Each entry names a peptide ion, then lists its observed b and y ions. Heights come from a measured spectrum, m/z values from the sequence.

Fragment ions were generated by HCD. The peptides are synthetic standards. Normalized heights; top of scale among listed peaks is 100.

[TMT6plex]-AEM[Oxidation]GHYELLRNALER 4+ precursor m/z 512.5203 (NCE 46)
175.119 : 100.0 y1
301.207 : 62.0 b1
304.162 : 13.0 y2
379.717 : 2.0 y6++
386.186 : 8.0 b5++
417.246 : 13.0 y3
430.250 : 91.0 b2
436.259 : 4.0 y7++
467.718 : 2.0 b6++
471.925 : 3.0 y11+++
488.283 : 19.0 y4
492.801 : 21.0 y8++
532.239 : 5.0 b7++
557.322 : 23.0 y9++
577.285 : 10.0 b3
602.326 : 27.0 y5
634.307 : 11.0 b4
638.854 : 38.0 y10++
707.383 : 8.0 y11++
735.894 : 2.0 y12++

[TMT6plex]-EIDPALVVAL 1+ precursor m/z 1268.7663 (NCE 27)
359.213 : 5.0 b1
472.297 : 10.0 b2
587.324 : 100.0 b3
682.450 : 7.0 y7
684.377 : 2.0 b4
755.414 : 15.0 b5
868.498 : 44.0 b6
967.566 : 67.0 b7
1066.635 : 61.0 b8
1137.672 : 37.0 b9

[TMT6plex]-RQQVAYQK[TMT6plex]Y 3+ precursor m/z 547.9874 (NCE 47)
182.081 : 43.5 y1
193.639 : 17.4 b1++
257.669 : 31.9 b2++
321.698 : 59.4 b3++
371.232 : 33.3 b4++
386.271 : 42.0 b1
406.751 : 30.4 b5++
488.282 : 14.5 b6++
514.330 : 100.0 b2
539.339 : 75.3 y2
552.312 : 14.5 b7++
642.388 : 42.0 b3
667.398 : 40.6 y3
741.457 : 30.4 b4
812.494 : 30.4 b5
830.461 : 23.2 y4
901.498 : 18.8 y5
975.557 : 27.5 b6
1103.616 : 18.8 b7

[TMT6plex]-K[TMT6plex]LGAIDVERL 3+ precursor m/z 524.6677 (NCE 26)
132.102 : 3.0 y1
288.203 : 12.0 y2
294.218 : 11.0 b1++
350.760 : 9.0 b2++
379.270 : 7.0 b3++
414.789 : 14.0 b4++
471.331 : 9.0 b5++
516.314 : 40.0 y4
528.845 : 100.0 b6++
578.379 : 15.0 b7++
631.341 : 6.0 y5
642.900 : 22.0 b8++
744.425 : 4.0 y6
815.462 : 2.0 y7
872.484 : 4.0 y8
985.568 : 3.0 y9

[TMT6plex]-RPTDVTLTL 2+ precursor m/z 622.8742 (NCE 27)
132.102 : 3.0 y1
233.150 : 36.0 y2
346.234 : 3.0 y3
350.203 : 28.0 b4++
386.271 : 5.0 b1
399.737 : 7.0 b5++
450.261 : 16.0 b6++
506.803 : 66.0 b7++
546.350 : 1.0 y5
557.327 : 100.0 b8++
699.399 : 4.0 b4
798.467 : 2.0 b5
899.515 : 4.0 b6
1012.599 : 9.0 b7
1113.646 : 1.0 b8

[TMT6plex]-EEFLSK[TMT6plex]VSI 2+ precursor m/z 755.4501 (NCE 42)
132.102 : 1.0 y1
219.134 : 2.0 y2
359.213 : 66.0 b1
488.255 : 100.0 b2
596.853 : 45.0 b6++
635.324 : 78.0 b3
646.387 : 12.0 b7++
675.460 : 15.0 y4
689.903 : 8.0 b8++
748.408 : 50.0 b4
762.492 : 30.0 y5
835.440 : 28.0 b5
875.576 : 10.0 y6
1022.645 : 8.0 y7
1151.687 : 6.0 y8

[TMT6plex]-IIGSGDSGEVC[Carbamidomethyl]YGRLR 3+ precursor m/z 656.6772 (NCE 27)
175.119 : 10.0 y1
288.203 : 2.0 y2
332.698 : 1.0 y5++
343.254 : 12.0 b1
412.713 : 2.0 y6++
456.338 : 7.0 b2
462.248 : 23.0 y7++
513.360 : 2.0 b3
555.280 : 1.0 y9++
598.796 : 100.0 y10++
600.392 : 1.0 b4
664.389 : 1.0 y5
728.336 : 1.0 y13++
756.847 : 9.0 y14++
772.440 : 33.0 b6
813.389 : 13.0 y15++
824.420 : 1.0 y6
840.914 : 5.0 b14++
859.472 : 3.0 b7
897.456 : 7.0 b15++
916.494 : 3.0 b8
1045.536 : 8.0 b9
1144.605 : 1.0 b10

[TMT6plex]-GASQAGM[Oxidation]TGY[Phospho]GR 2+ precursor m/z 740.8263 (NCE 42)
175.119 : 68.0 y1
232.140 : 21.0 y2
287.192 : 54.0 b1
358.229 : 66.0 b2
445.261 : 50.0 b3
532.192 : 100.0 y4
573.319 : 91.0 b4
633.239 : 44.0 y5
644.357 : 56.0 b5
701.378 : 76.0 b6
848.413 : 12.0 b7

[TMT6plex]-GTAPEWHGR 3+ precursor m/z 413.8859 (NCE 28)
175.119 : 8.2 y1
185.103 : 17.7 y3++
232.140 : 23.5 y2
278.143 : 28.2 y4++
369.199 : 52.9 y3
388.239 : 17.7 b2
391.191 : 30.6 y6++
426.709 : 1.2 y7++
459.276 : 100.0 b3
555.279 : 47.1 y4
684.321 : 16.5 y5
685.372 : 52.9 b5
781.374 : 7.1 y6
871.451 : 8.2 b6

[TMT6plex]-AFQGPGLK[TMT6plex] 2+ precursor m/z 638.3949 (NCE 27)
301.207 : 79.0 b1
376.276 : 57.0 y1
448.276 : 55.0 b2
576.334 : 78.0 b3
633.356 : 63.0 b4
643.434 : 69.0 y4
700.456 : 100.0 y5
787.430 : 11.0 b6
828.514 : 39.0 y6
900.514 : 25.0 b7
975.582 : 46.0 y7

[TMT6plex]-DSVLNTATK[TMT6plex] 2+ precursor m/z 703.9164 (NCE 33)
345.197 : 75.0 b1
376.276 : 50.0 y1
432.229 : 75.0 b2
477.323 : 50.0 y2
531.298 : 100.0 b3
548.361 : 50.0 y3
644.382 : 75.0 b4
649.408 : 50.0 y4
758.425 : 50.0 b5
763.451 : 75.0 y5
859.472 : 50.0 b6
876.535 : 75.0 y6
930.509 : 25.0 b7
1062.636 : 50.0 y8

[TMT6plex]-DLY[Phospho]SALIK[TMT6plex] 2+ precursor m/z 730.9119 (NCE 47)
345.197 : 100.0 b1
376.276 : 57.0 y1
458.281 : 31.0 b2
489.360 : 21.0 y2
602.444 : 10.0 y3
673.481 : 5.0 y4
701.311 : 14.0 b3
760.513 : 5.0 y5
788.343 : 19.0 b4
859.380 : 18.0 b5
972.464 : 7.0 b6
1085.548 : 2.0 b7

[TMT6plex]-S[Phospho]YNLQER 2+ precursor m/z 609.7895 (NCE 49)
175.119 : 100.0 y1
304.162 : 11.0 y2
432.220 : 10.0 y3
545.304 : 11.0 y4
659.347 : 6.0 y5
674.275 : 9.0 b3
787.359 : 1.0 b4
822.410 : 5.0 y6

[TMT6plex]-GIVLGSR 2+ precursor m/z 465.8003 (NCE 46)
175.119 : 74.0 y1
262.151 : 6.0 y2
287.192 : 44.0 b1
319.172 : 9.0 y3
400.276 : 100.0 b2
432.257 : 11.0 y4
499.344 : 70.0 b3
531.325 : 10.0 y5
612.428 : 11.0 b4
644.409 : 2.0 y6
669.450 : 8.0 b5